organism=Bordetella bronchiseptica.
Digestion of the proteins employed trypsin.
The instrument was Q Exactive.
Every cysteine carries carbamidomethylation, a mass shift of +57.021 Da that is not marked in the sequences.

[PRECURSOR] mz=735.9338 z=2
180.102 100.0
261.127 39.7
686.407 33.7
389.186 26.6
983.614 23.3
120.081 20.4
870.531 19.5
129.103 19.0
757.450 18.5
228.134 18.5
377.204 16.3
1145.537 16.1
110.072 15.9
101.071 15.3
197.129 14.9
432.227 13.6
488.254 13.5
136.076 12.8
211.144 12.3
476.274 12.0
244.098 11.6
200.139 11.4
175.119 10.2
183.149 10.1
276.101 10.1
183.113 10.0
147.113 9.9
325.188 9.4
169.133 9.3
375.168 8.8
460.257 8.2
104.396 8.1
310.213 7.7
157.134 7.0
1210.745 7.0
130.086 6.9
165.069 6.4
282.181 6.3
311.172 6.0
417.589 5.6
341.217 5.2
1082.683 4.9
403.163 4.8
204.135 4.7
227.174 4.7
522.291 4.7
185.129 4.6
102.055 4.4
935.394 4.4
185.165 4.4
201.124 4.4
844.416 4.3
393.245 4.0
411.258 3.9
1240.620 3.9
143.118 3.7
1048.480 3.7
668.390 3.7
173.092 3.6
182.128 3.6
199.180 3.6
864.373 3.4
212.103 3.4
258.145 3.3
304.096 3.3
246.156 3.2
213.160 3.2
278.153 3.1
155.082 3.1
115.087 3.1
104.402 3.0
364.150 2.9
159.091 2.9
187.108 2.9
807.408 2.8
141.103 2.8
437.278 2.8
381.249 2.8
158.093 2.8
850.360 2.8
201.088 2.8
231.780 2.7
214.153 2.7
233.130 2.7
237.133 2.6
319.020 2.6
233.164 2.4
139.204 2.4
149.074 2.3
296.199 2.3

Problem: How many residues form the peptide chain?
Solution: 13 amino acid residues.

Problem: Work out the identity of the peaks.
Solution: 147.113 y1 +K; 377.204 y3 +TE; 476.274 y4 +V; 686.407 y6 +PI; 757.450 y7 +A; 870.531 y8 +L; 983.614 y9 +I; 1082.683 y10 +V; 1210.745 y11 +Q; 261.127 b2 +LM[Oxidation]; 389.186 b3 +Q; 488.254 b4 +V; 129.103 y1-H2O; 130.086 y1-NH3; 258.145 y2-H2O; 197.129 b2-CH4SO; 325.188 b3-CH4SO; 233.130 a2; 460.257 a4; 282.181 int(LAP); 310.213 int(PIV); 341.217 int(QVI); 375.168 int(M[Oxidation]QV); 381.249 int(APIV); 411.258 int(PIVT); 101.071 imm(Q); 102.055 imm(E)

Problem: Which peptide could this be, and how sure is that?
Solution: LM[Oxidation]QVILAPIVTEK (confident)

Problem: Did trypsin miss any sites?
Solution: It has none.